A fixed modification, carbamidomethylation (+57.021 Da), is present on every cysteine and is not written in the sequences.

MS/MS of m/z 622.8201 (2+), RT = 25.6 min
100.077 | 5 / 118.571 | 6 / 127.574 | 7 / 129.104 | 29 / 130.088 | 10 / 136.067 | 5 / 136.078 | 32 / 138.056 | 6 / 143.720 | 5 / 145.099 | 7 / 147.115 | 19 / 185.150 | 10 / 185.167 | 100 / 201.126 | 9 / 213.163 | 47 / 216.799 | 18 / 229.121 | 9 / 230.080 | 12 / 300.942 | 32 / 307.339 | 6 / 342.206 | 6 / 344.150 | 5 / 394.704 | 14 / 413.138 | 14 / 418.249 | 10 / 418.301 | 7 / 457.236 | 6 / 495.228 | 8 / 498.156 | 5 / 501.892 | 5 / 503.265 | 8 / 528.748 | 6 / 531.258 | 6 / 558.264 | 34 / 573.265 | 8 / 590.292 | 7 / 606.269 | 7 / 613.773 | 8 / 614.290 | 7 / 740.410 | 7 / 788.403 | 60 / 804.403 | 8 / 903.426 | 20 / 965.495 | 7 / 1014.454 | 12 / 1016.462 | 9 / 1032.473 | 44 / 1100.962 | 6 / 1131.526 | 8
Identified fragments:
129.104 y1-H2O+
130.088 y1-NH3+
147.115 y1+
185.167 a2+
201.126 internal-VE-CO
213.163 b2+
229.121 internal-VE
342.206 b3+
344.150 internal-VED
394.704 y7++
457.236 b4+
503.265 y4+
573.265 y5-NH3+
590.292 y5+
788.403 y7+
903.426 y8+
1014.454 y9-H2O+
1032.473 y9+
Peptide: IVEDPTSNQNK
Estimated confidence: 99%
Modified residues: none
Calculated monoisotopic mass: 1243.6044 Da
Precursor mass error: +17.0 ppm
Bond coverage: 6 of 10
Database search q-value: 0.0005
Neutral mass: 1243.626 Da
Order not shown by the fragments: I1-V2, P5-T6, N8-N10

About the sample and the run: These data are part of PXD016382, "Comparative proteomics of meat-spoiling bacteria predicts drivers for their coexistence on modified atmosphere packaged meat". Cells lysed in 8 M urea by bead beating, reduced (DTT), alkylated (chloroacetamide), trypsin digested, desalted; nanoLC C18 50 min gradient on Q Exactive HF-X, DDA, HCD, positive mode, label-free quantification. Conditions of this sample: material: bacterial cells; medium: meat simulation medium; time: exponential growth phase. Peptides were produced with trypsin as the protease. These are HCD spectra acquired on Q Exactive HF-X.